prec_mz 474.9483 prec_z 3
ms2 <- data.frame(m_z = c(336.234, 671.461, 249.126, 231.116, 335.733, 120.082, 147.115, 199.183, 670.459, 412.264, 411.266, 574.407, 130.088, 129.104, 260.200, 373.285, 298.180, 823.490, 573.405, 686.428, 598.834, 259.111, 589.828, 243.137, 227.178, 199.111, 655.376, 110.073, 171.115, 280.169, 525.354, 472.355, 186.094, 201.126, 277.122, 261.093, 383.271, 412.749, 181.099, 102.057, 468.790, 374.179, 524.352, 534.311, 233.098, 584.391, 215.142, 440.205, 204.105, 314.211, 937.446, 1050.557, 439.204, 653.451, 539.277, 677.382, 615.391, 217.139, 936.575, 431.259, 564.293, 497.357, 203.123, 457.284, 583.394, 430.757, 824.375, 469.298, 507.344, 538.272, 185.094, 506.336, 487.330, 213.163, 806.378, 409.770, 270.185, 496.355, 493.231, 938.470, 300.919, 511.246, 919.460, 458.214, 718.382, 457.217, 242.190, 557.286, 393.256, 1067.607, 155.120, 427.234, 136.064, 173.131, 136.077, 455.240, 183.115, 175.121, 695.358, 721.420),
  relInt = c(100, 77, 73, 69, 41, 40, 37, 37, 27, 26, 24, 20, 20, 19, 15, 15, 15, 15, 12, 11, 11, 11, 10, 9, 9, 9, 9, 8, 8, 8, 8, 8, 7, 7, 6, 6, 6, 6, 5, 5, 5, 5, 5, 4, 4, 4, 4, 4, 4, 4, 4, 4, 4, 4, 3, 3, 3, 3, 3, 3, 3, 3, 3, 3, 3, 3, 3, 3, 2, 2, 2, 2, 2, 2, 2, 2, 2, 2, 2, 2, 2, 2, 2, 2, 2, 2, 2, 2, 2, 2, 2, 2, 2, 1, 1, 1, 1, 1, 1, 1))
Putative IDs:
1. LLEMIHAQNLLK - 99%
Modified residues: none
Elemental formula: C64H111N17O17S
Calculated mass: 1421.8065 Da
Mass error: +11.7 ppm
Explained intensity: 25%
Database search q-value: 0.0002
Measured neutral mass: 1421.823 Da
Annotated peaks:
  102.06 Imm-E
  110.07 Imm-H
  129.10 y1-H2O
  130.09 y1-NH3
  147.12 y1
  199.18 a2
  227.18 b2
  242.19 y2-H2O
  260.20 y2
  373.29 y3
  374.18 int LEM
  427.23 int AQNL
  468.79 y8 2+
  487.33 y4
  534.31 y9 2+
  589.83 y10-H2O 2+
  598.83 y10 2+
  615.39 y5
  655.38 y11 2+
  686.43 y6
  823.49 y7
  936.58 y8
  1050.56 b9
  1067.61 y9

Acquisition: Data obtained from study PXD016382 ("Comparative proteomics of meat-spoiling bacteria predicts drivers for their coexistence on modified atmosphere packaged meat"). Sample details: material: bacterial cells; medium: meat simulation medium; time: exponential growth phase. Peptides were generated by digestion with trypsin. Mass spectrometer Q Exactive HF-X, fragmentation HCD.